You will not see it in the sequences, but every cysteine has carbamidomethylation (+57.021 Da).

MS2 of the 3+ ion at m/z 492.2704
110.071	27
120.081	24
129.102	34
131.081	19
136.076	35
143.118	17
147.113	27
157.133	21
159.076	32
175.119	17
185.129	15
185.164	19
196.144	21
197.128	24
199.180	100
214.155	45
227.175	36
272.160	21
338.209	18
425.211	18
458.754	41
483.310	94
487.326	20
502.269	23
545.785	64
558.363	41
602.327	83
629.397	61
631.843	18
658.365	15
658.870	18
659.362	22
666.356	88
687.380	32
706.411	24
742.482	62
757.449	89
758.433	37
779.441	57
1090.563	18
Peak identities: y6 (666.356); y11++ (602.327); y10++ (545.785); y7 (779.441); y8++ (458.754); b2 (159.076); y13++ (687.380); imm H (110.071); imm F (120.081); y9++ (502.269); b3 (272.160); a2 (131.081); y12++ (658.870); y10 (1090.563); int(ISSH) (425.211); y1 (175.119)
Best hit: TGIISSHLGSFLSR
Probability: 99%
Explained intensity: 39%; Bond coverage: 9 of 13; Protein: HEPN domain-containing protein (DWX27_17660, A0A415N7E5); Residues: 78-91
Probably co-isolated: QILAALNIK, 2+, precursor 492.32. Ions: y1 (147.113); y4 (487.326); y5 (558.363); y6 (629.397); y7 (742.482)

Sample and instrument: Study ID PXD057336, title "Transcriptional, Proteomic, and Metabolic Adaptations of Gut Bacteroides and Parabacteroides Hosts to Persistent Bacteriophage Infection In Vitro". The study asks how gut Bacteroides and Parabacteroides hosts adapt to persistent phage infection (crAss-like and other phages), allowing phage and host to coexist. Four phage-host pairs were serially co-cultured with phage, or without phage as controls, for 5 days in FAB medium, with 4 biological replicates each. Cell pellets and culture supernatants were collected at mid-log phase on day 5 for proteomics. Digest: trypsin. The spectra come from Orbitrap Exploris 480, and fragmentation was by HCD.